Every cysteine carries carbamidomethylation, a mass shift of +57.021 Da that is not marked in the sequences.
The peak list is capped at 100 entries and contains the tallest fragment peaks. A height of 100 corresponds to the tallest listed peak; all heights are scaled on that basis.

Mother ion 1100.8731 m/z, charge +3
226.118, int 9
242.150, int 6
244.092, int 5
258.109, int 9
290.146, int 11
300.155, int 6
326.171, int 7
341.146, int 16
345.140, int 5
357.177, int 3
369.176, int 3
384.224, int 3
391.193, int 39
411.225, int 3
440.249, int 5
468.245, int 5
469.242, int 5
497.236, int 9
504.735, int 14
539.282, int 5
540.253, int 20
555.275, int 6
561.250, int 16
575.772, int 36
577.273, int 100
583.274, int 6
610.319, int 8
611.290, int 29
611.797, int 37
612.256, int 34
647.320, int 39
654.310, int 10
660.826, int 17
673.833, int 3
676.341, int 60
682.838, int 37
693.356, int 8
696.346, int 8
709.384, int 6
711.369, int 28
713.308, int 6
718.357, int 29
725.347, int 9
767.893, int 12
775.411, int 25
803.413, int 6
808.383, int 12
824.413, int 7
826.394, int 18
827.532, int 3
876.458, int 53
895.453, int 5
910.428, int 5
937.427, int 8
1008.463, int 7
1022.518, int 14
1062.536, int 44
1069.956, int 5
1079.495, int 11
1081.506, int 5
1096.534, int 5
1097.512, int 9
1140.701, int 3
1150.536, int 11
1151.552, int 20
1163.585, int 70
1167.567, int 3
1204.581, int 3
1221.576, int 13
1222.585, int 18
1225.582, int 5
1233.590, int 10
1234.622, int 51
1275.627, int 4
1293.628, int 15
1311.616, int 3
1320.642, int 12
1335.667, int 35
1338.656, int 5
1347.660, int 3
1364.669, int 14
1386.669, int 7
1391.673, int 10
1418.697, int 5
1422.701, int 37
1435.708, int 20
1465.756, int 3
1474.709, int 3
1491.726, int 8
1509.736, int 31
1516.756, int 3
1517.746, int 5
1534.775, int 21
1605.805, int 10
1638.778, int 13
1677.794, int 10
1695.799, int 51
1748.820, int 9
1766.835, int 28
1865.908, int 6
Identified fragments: 290.15 -> y2+ | 391.19 -> y3+ | 577.27 -> y4+ | 676.34 -> y5+ | 775.41 -> y6+ | 876.46 -> y7+ | 1062.54 -> y8+ | 1163.59 -> y9+ | 1234.62 -> y10+ | 1335.67 -> y11+ | 1422.70 -> y12+ | 1509.74 -> y13+ | 1638.78 -> y14+ | 1695.80 -> y15+ | 1766.84 -> y16+ | 1865.91 -> y17+ | 440.25 -> b4+ | 555.28 -> b5+ | 711.37 -> b7+ | 826.39 -> b8+ | 1022.52 -> b10+ | 1151.55 -> b11+ | 1222.59 -> b12+ | 1293.63 -> b13+ | 1364.67 -> b14+ | 1435.71 -> b15+ | 1534.78 -> b16+ | 1605.81 -> b17+ | 1491.73 -> y13-H2O+ | 1677.79 -> y15-H2O+ | 1748.82 -> y16-H2O+ | 693.36 -> b7-H2O+ | 808.38 -> b8-H2O+ | 1204.58 -> b12-H2O+ | 1275.63 -> b13-H2O+ | 1516.76 -> b16-H2O+ | 1517.75 -> b16-NH3+ | 226.12 -> int(PQ) | 242.15 -> int(AAV) | 244.09 -> int(QD) | 258.11 -> int(AGE) | 300.16 -> int(VEA) | 326.17 -> int(PVE) | 341.15 -> int(PQD) | 345.14 -> int(AGES) | 357.18 -> int(VAGE) | 369.18 -> int(GVDP) | 411.23 -> int(VDPV) | 468.25 -> int(PVEAA) | 497.24 -> int(PQDGV) | 539.28 -> int(PVEAAA)
Suggested sequence: ITPQDGVDPVEAAAAVAGESSTATWTVVWTDR, probability 0.99
PTMs: none
Calculated monoisotopic mass: 3299.5946 Da
Precursor error: +0.9 ppm
Explained intensity: 64%
Bond coverage: 25 of 31
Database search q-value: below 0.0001
Stretches of unproven order: I1-Q4, G6-V7, P9-V10, D31-R32

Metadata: Taxon: Cupriavidus necator H16. Proteins were digested with trypsin. The peptide ions were fragmented by HCD; the mass spectrometer was Q Exactive HF.